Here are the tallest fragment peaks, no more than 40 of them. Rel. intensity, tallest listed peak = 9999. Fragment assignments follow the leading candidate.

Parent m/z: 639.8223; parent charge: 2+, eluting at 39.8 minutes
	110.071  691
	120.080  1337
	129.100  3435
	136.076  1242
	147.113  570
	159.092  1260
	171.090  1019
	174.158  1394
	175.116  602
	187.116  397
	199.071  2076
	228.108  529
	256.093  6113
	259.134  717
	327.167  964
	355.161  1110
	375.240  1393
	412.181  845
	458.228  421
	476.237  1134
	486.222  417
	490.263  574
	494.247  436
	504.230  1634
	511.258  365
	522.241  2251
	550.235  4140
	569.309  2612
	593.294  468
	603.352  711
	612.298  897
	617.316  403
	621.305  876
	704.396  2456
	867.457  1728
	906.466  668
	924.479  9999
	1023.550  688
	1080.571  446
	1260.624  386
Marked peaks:
imm. Y: 136.076
y1+: 175.116
b2+: 199.071
b3+: 256.093
a4+: 327.167
b4+: 355.161
y3+: 375.240
b5+: 412.181
y4+: 490.263
y5+: 603.352
y6+: 704.396
y7+: 867.457
y8-H2O+: 906.466
y8+: 924.479
y9+: 1023.550
y10+: 1080.571
Plausible peptides:
- (+26)-DGGVGYTIDSLR [very likely]
Calculated monoisotopic mass: 1277.6252 Da; Intensity explained: 53%; Cleavages seen: 9 of 11; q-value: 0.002; Stretches of unproven order: D1-G2, S10-L11

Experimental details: The enzyme used for digestion was trypsin.